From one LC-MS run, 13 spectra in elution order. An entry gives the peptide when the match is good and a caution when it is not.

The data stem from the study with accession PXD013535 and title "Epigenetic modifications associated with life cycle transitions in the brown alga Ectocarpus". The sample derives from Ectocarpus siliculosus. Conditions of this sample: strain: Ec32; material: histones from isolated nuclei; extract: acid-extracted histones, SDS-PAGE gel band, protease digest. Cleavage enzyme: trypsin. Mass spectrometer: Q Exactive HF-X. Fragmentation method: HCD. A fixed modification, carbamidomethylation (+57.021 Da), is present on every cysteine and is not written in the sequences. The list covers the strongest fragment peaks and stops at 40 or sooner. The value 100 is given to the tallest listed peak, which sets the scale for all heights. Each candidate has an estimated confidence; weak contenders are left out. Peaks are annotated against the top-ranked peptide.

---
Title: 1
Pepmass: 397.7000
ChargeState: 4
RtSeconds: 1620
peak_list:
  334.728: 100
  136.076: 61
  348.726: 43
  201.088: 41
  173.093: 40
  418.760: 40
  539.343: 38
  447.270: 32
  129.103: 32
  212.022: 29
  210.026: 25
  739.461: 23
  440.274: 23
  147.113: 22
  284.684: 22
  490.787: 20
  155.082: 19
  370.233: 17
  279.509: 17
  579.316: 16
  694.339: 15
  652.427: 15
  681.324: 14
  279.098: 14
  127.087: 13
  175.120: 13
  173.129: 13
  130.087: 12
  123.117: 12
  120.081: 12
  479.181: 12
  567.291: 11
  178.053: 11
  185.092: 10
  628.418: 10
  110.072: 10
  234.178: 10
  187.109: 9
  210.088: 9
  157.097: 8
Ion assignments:
136.076  imm Y
201.088  b2
173.093  a2
418.760  y7^2+
539.343  y4
447.270  y8^2+
129.103  y1-18
739.461  y6
440.274  y3
147.113  y1
490.787  y9^2+
155.082  int(GP)
370.233  y6^2+
279.509  y7^3+
652.427  y5
279.098  int(YD)
127.087  int(GP-28)
130.087  y1-17
479.181  b4
185.092  int(PS)
110.072  imm H
157.097  int(PS-28)
Top candidate: AEYDESGPSIVHRK
Conf.: 0.99
Not ruled out: none
Monoisotopic mass: 1586.7689 Da; Precursor mass error: +1.3 ppm; Backbone bonds with an ion: 10 of 13; Neutral mass: 1586.771 Da

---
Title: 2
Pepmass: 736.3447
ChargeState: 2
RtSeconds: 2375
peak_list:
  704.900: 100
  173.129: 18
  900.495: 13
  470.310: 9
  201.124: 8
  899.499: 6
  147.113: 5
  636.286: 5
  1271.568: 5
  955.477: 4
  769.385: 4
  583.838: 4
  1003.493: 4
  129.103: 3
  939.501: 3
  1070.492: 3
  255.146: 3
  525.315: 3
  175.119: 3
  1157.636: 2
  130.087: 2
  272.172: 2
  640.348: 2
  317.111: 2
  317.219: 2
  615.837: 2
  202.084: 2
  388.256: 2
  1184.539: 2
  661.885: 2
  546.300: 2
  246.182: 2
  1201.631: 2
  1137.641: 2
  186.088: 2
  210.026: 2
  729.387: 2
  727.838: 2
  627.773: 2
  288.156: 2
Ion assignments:
173.129  a2
201.124  b2
147.113  y1
636.286  y11^2+
1271.568  y11
769.385  y7
129.103  y1-18
1070.492  y9
525.315  y5
130.087  y1-17
640.348  y6
317.111  int(SND)
317.219  y3
388.256  y4
1184.539  y10
246.182  y2
727.838  prec-17^2+
627.773  y11-17^2+
288.156  b3
Top candidate: SLSNDWEDHAAVK
Conf.: 0.99
Not ruled out: none
Monoisotopic mass: 1470.6739 Da; Precursor mass error: +0.6 ppm; Backbone bonds with an ion: 10 of 12; Neutral mass: 1470.675 Da

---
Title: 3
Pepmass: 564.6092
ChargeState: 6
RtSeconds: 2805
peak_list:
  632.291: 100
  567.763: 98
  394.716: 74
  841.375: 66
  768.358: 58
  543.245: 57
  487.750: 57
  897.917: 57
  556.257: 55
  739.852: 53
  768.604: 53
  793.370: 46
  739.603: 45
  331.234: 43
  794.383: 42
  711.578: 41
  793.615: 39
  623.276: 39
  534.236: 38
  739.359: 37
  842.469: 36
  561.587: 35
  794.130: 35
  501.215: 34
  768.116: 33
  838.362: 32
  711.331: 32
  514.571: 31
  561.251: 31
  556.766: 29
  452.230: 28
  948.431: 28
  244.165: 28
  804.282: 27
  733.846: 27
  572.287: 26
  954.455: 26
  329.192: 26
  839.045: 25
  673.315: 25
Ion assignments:
632.291  y11^2+
567.763  y10^2+
394.716  y7^2+
487.750  y9^2+
331.234  y3
623.276  y11-18^2+
838.362  y21^3+
452.230  y8^2+
Top candidate: LVTDLTKVHKECCHGDLLECADDRADLAK
Conf.: 0.90
Not ruled out: none
Monoisotopic mass: 3381.6115 Da; Precursor mass error: -0.0 ppm; Backbone bonds with an ion: 7 of 28; Neutral mass: 3381.612 Da

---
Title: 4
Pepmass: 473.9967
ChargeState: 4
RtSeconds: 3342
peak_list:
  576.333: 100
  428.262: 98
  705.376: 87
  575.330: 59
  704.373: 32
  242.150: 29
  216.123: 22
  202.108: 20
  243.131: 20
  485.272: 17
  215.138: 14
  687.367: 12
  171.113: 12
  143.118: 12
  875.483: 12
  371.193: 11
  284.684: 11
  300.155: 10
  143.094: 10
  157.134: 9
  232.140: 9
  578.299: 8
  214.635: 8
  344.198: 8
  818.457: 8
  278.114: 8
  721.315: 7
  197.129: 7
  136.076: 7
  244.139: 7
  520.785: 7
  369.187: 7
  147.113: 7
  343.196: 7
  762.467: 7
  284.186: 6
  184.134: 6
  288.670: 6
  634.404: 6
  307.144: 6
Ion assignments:
485.272  y8^2+
578.299  y10^2+
278.114  b2
136.076  imm Y
520.785  y9^2+
147.113  y1
Top candidate: YNFTVIDAPGHRDFIK
Conf.: 0.90
Not ruled out: none
Monoisotopic mass: 1891.9581 Da; Precursor mass error: -0.2 ppm; Backbone bonds with an ion: 5 of 15; Neutral mass: 1891.958 Da

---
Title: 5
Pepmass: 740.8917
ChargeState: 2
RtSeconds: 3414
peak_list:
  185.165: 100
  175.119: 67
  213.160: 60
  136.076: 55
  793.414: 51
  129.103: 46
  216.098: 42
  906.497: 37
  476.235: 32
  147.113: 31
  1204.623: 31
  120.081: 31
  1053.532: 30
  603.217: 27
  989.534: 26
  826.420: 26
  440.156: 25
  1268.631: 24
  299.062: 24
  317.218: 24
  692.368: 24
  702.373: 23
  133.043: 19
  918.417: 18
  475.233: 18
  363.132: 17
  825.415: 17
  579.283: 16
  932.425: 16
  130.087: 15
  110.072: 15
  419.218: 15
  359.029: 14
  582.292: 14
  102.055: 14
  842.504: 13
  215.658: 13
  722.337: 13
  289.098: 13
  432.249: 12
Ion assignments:
185.165  a2
213.160  b2
793.414  y7
129.103  y1-18
906.497  y8
147.113  y1
1204.623  y11-64
1053.532  y9
989.534  y9-64
1268.631  y11
317.218  y3
692.368  y6
363.132  int(SQM(ox))
579.283  y5
130.087  y1-17
582.292  y10-18^2+
842.504  y8-64
432.249  y4
Top candidate: IVSQM(ox)LTLM(ox)DGLK
Conf.: 0.99
Not ruled out: none
Monoisotopic mass: 1479.7677 Da; Precursor mass error: +0.8 ppm; Backbone bonds with an ion: 9 of 12; Neutral mass: 1479.769 Da

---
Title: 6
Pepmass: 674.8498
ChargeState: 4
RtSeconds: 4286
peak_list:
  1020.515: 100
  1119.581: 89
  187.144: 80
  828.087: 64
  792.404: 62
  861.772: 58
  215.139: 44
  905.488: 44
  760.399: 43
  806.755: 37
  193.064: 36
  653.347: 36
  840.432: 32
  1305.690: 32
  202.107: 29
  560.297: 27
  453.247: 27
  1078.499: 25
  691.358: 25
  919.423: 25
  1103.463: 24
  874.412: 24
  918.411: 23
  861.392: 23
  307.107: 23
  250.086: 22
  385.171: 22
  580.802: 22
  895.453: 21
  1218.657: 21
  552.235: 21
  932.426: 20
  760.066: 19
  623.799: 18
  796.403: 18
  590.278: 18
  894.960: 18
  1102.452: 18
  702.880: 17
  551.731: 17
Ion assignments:
1020.515  y8
1119.581  y9
187.144  a2
828.087  y22^3+
792.404  y6
861.772  y23^3+
215.139  b2
905.488  y7
760.399  y13^2+
653.347  y11^2+
1305.690  y11
560.297  y9^2+
453.247  y7^2+
691.358  y5
385.171  int(PTAD)
895.453  y16^2+ iso1
1218.657  y10
760.066  y20^3+
894.960  y16^2+
702.880  y12^2+
Top candidate: LTGM(ox)SFRVPTADVSVVDLTCRLDK
Conf.: 0.99
Not ruled out: none
Monoisotopic mass: 2695.3673 Da; Precursor mass error: +1.0 ppm; Backbone bonds with an ion: 13 of 23; Neutral mass: 2695.370 Da

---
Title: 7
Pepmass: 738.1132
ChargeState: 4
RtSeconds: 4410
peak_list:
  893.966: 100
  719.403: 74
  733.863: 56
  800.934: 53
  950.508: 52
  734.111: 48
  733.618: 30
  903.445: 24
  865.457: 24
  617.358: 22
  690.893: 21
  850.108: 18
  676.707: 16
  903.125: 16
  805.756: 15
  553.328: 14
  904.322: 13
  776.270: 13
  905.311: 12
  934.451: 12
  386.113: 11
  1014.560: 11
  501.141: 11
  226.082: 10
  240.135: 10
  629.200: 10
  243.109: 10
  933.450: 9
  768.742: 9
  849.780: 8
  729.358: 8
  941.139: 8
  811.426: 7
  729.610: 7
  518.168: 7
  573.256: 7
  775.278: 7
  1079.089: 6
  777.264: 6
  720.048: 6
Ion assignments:
893.966  y15^2+
719.403  y12^2+
733.863  prec-17^4+
800.934  y13^2+
950.508  y16^2+
734.111  prec-17^4+ iso1
733.618  prec-18^4+
865.457  y14^2+
617.358  y10^2+
690.893  y11^2+
850.108  y21^3+ iso1
676.707  y17^3+
903.125  y22^3+
553.328  y9^2+
904.322  b7-18
776.270  b6-17
905.311  b7-17
386.113  b3-17
1014.560  y17^2+
501.141  b4-17
226.082  b2-17
629.200  b5-17
243.109  b2
768.742  y19^3+
849.780  y21^3+
941.139  y23^3+
811.426  y20^3+
518.168  b4
573.256  b9-18^2+
775.278  b6-18
Top candidate: QNCDQFEKLGEYGFQNALIVRYTR
Conf.: 0.99
Not ruled out: none
Monoisotopic mass: 2948.4239 Da; Precursor mass error: -0.1 ppm; Backbone bonds with an ion: 14 of 23; Neutral mass: 2948.424 Da

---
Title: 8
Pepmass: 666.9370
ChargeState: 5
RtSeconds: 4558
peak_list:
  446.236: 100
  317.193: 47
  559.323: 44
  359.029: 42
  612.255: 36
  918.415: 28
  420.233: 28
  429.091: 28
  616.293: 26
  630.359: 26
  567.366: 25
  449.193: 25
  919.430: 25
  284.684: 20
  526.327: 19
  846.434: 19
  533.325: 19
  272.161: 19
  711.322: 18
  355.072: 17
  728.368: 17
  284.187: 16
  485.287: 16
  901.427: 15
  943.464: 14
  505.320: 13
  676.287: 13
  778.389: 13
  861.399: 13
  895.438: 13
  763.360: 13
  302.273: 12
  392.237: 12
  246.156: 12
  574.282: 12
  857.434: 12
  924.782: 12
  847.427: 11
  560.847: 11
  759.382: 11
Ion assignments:
446.236  y4
317.193  y3
559.323  y5
616.293  b6
630.359  y6
846.434  y8
728.368  b13^2+
943.464  b17^2+
763.360  b7
246.156  y2
924.782  b25^3+
Top candidate: KASVDDFPM(ox)VVHLVSDEKEQLTSEALEAAR
Conf.: 0.90
Not ruled out: none
Monoisotopic mass: 3329.6449 Da; Precursor mass error: +1.1 ppm; Backbone bonds with an ion: 10 of 29; Neutral mass: 3329.649 Da

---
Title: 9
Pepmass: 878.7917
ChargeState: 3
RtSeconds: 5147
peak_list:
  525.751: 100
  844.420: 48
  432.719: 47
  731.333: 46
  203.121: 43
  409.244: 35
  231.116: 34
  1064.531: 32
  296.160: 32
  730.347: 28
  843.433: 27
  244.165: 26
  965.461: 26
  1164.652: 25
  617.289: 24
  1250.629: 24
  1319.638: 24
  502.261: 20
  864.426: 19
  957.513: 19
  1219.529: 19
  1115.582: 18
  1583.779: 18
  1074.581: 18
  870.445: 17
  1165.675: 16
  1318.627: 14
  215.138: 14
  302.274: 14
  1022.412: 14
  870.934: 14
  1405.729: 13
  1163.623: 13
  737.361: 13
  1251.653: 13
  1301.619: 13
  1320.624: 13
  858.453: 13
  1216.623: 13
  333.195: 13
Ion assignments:
1064.531  y9
244.165  a3
965.461  y8
1250.629  y11
1074.581  b10
215.138  b2
870.934  y16-18^2+
737.361  y6
858.453  b8-18
Top candidate: LTGMAFRVPTPNVSVVDLTCTLDK
Conf.: 0.90
Not ruled out: none
Monoisotopic mass: 2633.3557 Da; Precursor mass error: -0.9 ppm; Backbone bonds with an ion: 6 of 23; Neutral mass: 2633.353 Da

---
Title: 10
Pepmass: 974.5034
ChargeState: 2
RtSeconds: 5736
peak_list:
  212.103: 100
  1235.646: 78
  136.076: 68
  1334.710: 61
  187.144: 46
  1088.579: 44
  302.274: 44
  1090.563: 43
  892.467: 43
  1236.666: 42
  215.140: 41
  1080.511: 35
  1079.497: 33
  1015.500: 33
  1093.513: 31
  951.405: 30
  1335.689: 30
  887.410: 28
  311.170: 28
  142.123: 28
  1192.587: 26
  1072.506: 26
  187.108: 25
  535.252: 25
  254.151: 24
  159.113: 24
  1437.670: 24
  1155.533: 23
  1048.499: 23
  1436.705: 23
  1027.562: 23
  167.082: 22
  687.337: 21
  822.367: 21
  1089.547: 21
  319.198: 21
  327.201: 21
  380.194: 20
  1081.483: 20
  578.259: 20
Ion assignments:
1235.646  y11
1334.710  y12
1088.579  y10
319.198  y3
Top candidate: ENSPSVVFIDEIDAIATK
Conf.: 0.60
Not ruled out: none
Neutral mass: 1946.992 Da

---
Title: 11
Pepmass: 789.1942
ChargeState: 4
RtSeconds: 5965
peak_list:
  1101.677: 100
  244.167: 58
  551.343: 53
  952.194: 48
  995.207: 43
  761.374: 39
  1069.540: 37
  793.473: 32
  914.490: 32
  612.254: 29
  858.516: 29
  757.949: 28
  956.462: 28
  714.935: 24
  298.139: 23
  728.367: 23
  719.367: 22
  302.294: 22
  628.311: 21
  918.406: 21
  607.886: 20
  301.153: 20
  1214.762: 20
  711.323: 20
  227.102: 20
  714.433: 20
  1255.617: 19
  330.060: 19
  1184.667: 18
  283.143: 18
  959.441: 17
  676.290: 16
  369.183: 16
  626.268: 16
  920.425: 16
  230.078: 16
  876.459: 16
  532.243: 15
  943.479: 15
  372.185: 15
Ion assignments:
1101.677  y10
244.167  y2
551.343  y10^2+
1069.540  b9
793.473  y16^2+
757.949  y15^2+
956.462  b8
714.935  y14^2+ iso1
728.367  b13^2+
719.367  b13-18^2+
628.311  b11^2+
607.886  y11^2+
301.153  int(SGGV)
1214.762  y11
714.433  y14^2+
1255.617  b11
230.078  b2
Top candidate: NDEELNKLLGEVTIASGGVLPNIHAVLLPK
Conf.: 0.90
Not ruled out: none
Monoisotopic mass: 3152.7445 Da; Precursor mass error: +1.0 ppm; Backbone bonds with an ion: 11 of 29; Neutral mass: 3152.748 Da

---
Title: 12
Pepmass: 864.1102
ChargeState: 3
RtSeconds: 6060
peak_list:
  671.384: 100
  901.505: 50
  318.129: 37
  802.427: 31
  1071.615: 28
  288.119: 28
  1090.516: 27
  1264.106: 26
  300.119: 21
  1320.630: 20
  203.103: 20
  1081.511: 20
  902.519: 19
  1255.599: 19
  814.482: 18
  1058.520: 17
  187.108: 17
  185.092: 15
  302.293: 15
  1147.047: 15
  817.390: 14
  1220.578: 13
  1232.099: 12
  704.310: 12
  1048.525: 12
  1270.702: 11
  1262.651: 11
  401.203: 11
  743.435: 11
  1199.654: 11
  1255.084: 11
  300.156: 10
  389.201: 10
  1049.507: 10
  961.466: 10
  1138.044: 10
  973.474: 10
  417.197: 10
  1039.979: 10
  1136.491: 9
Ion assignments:
671.384  y13^2+
901.505  y8
1071.615  y10
288.119  int(SAE)
1320.630  b13
814.482  y7
1270.702  y12
401.203  int(SLEA)
743.435  y6
1199.654  y11
300.156  int(AEV)
1136.491  b11
Top candidate: MVGTSLEAAEM(ox)LAAQGISAEVINLR
Conf.: 0.70
Not ruled out: M(ox)VGTSLEAAEMLAAQGISAEVINLR, probability 0.20
Neutral mass: 2589.309 Da

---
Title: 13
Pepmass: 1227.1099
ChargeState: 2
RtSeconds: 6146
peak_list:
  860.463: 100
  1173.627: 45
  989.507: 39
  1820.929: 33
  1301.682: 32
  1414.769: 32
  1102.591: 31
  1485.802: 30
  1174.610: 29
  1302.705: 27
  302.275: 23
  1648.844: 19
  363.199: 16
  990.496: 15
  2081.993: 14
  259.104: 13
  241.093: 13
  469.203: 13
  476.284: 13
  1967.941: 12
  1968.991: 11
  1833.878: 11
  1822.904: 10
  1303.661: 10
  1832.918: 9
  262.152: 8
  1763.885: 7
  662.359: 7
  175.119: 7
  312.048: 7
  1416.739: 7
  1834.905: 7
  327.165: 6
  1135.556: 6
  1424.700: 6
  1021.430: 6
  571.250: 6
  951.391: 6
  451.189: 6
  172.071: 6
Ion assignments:
860.463  y7
1173.627  y10
989.507  y8
1820.929  y16
1301.682  y11
1414.769  y12
1102.591  y9
1485.802  y13
363.199  y3
259.104  b3
241.093  b3-18
469.203  b5-17
476.284  y4
262.152  y2
1763.885  y15
662.359  y5
175.119  y1
1021.430  b10-18
951.391  b9-17
172.071  b2
Top candidate: GNSINFGDYALQALEPTWLTSR
Conf.: 0.99
Not ruled out: none
Monoisotopic mass: 2452.2023 Da; Precursor mass error: +1.2 ppm; Backbone bonds with an ion: 16 of 21; Neutral mass: 2452.205 Da